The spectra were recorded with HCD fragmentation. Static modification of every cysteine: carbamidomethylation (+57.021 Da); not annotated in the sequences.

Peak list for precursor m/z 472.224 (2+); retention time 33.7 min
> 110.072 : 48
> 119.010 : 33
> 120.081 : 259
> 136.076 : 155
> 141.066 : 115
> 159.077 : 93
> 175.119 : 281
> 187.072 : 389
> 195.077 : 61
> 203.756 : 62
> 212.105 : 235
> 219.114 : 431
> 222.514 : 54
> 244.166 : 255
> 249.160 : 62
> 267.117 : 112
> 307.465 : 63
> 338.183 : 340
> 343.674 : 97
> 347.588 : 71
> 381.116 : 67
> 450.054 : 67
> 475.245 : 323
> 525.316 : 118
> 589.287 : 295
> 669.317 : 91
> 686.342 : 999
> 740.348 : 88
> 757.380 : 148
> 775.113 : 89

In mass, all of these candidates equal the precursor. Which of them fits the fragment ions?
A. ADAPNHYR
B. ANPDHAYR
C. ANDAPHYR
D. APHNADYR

ADAPNHYR, option A.

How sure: secure, 99%
Peak labels:
immonium H: 110.072
immonium Y: 136.076
a2+: 159.077
y1+: 175.119
b2+: 187.072
internal-PN: 212.105
y2+: 338.183
y5++: 343.674
y3+: 475.245
y4+: 589.287
y5-NH3+: 669.317
y5+: 686.342
y6-NH3+: 740.348
y6+: 757.380